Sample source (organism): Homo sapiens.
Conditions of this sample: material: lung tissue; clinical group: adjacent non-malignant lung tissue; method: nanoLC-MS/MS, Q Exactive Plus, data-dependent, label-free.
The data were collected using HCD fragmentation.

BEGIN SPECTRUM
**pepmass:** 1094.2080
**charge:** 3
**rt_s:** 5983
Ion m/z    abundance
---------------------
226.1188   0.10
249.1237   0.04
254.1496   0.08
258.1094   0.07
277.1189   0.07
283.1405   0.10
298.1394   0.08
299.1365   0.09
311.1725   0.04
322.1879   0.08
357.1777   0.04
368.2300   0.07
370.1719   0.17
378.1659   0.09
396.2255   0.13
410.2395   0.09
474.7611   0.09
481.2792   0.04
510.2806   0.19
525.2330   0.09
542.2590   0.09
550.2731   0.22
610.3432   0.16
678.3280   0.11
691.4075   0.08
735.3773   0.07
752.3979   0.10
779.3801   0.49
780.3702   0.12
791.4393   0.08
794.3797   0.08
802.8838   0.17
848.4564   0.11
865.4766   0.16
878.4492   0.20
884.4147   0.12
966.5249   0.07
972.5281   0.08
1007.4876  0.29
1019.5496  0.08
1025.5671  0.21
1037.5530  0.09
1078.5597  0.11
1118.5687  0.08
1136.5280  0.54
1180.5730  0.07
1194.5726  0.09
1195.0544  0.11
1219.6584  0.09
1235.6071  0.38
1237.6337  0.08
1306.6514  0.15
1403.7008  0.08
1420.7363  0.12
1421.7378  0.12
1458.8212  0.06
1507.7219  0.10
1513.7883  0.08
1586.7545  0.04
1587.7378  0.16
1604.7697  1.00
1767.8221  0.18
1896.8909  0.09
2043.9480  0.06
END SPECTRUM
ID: QEVANPLLTAVTFEYPSNAVEEVTQNNFR [99%]
Mods: none | Calculated mass: 3279.6048 Da | Mass error: -0.8 ppm | Bonds covered: 21 of 28 | Protein match: Inter-alpha-trypsin inhibitor heavy chain H4 (ITIH4, Q14624) | Residues: 455-483 | Organism: Homo sapiens
Labelled peaks:
249.1237	internal TF
258.1094	b2
277.1189	internal FE
283.1405	internal ANP
299.1365	internal PSN
322.1879	y2
357.1777	b3
370.1719	internal PSNA
378.1659	internal TFE
396.2255	internal ANPL
525.2330	b5-NH3
542.2590	b5
550.2731	y4
678.3280	y5
735.3773	b7-NH3
752.3979	b7
779.3801	y6
794.3797	y14-NH3++
802.8838	y14++
848.4564	b8-NH3
865.4766	b8
878.4492	y7
884.4147	y15++
966.5249	b9
1007.4876	y8
1019.5496	b10-H2O
1037.5530	b10
1136.5280	y9
1219.6584	b12-H2O
1235.6071	y10
1306.6514	y11
1507.7219	y13
1513.7883	b14
1586.7545	y14-H2O
1587.7378	y14-NH3
1604.7697	y14
1767.8221	y15
1896.8909	y16
2043.9480	y17